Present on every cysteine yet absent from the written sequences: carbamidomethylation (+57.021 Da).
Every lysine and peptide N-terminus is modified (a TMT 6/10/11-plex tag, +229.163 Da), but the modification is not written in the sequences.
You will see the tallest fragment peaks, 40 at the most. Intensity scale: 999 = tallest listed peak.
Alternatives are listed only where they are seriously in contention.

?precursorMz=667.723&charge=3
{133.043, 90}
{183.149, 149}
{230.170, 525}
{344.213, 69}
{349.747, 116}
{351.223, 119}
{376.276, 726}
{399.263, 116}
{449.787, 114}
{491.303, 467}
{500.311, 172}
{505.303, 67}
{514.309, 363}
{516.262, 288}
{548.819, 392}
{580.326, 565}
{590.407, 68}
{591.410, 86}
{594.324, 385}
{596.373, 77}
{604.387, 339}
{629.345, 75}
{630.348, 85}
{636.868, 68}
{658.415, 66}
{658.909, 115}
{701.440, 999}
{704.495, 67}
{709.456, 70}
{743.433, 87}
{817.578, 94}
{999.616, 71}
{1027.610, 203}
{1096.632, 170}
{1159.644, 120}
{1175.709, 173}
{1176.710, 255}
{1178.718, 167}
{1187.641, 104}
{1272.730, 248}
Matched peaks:
701.440	y4
376.276	y1
230.170	whole tag
491.303	y2
594.324	b8^2
514.309	b7^2
604.387	y3
1027.610	b7
1159.644	a8
351.223	y4^2
399.263	b5^2
449.787	b6^2
1187.641	b8
133.043	imm C(cam)
596.373	b3-17
629.345	y9-18^2
999.616	a7
709.456	b4-17
505.303	b7-18^2
Ranked matches: {"RLNLATECLPLDK": "very high"}
Molecular formula: C82[13C]8H155N21[15N]2O25S
Theoretical neutral mass: 2000.1494 Da
Explained intensity: 59%
Bonds covered: 8 of 12
Species: Homo sapiens

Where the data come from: This sample is of Homo sapiens origin. Experimental condition: material: lung tissue; clinical group: never-smoker lung adenocarcinoma without EGFR or ALK alteration; extract: tryptic peptides, high-pH reversed-phase fraction, global proteome; fraction: 7. Proteins were proteolysed with trypsin. Note that the data were acquired on Q Exactive with HCD fragmentation.